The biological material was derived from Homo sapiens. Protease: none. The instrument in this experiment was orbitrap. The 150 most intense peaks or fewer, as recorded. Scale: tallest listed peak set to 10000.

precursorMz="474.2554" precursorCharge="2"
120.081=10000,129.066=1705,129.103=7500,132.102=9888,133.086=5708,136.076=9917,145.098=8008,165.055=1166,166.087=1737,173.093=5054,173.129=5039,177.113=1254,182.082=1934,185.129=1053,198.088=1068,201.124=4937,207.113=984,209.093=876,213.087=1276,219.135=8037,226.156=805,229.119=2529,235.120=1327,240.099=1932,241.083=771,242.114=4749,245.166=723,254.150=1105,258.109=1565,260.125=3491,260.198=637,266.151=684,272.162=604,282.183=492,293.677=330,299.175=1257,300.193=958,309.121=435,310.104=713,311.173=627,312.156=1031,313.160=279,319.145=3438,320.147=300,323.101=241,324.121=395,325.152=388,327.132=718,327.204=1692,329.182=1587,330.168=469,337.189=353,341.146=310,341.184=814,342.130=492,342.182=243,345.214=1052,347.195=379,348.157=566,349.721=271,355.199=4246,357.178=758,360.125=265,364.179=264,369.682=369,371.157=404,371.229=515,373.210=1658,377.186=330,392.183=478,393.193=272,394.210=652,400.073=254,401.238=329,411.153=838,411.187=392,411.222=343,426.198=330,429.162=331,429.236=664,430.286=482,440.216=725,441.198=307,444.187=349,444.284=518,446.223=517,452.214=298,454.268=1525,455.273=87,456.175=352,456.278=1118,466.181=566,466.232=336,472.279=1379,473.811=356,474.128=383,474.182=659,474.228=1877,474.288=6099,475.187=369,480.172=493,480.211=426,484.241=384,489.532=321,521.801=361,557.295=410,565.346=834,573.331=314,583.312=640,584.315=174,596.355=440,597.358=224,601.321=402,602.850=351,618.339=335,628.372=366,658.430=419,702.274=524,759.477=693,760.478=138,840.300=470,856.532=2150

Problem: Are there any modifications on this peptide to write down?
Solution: No, there is none to report.

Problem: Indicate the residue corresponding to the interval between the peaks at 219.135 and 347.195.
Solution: That is a gap of 128.060, so it matches glutamine (Q) (residue mass 128.059).

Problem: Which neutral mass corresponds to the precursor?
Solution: That works out to 946.496 Da: (m/z − 1.00728) × 2.

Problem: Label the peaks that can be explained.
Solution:
m/z 132.102: y1
m/z 219.135: y2
m/z 145.098: a2
m/z 173.093: b2
m/z 201.124: y2-H2O
m/z 242.114: b3-H2O
m/z 355.199: b4-H2O
m/z 260.125: b3
m/z 373.210: b4
m/z 329.182: y3-H2O
m/z 454.268: b5-H2O
m/z 472.279: b5
m/z 254.150: int ASI-H2O
m/z 345.214: a4
m/z 300.193: int SIV
m/z 357.178: int VEQ
m/z 429.236: int SIVE
m/z 583.312: b6-H2O
m/z 272.162: int ASI
m/z 444.284: a5
m/z 371.229: int ASIV
m/z 282.183: int SIV-H2O
m/z 330.168: y3-NH3
m/z 557.295: y5-H2O
m/z 601.321: b6
m/z 347.195: y3
m/z 584.315: b6-H2O 13C
m/z 455.273: b5-H2O 13C

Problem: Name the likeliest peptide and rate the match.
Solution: TASIVEQSL
Match probability: 99%

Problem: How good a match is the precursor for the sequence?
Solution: The calculated m/z equals 474.2558; accordingly, the error equals -0.9 ppm.

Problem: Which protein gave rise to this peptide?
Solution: Dynein light chain Tctex-type 3 (DYNLT3, P51808), residues 44 to 52.

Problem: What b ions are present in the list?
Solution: b2, b3, b4, b5 and b6.

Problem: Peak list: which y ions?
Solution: y1, y2 and y3.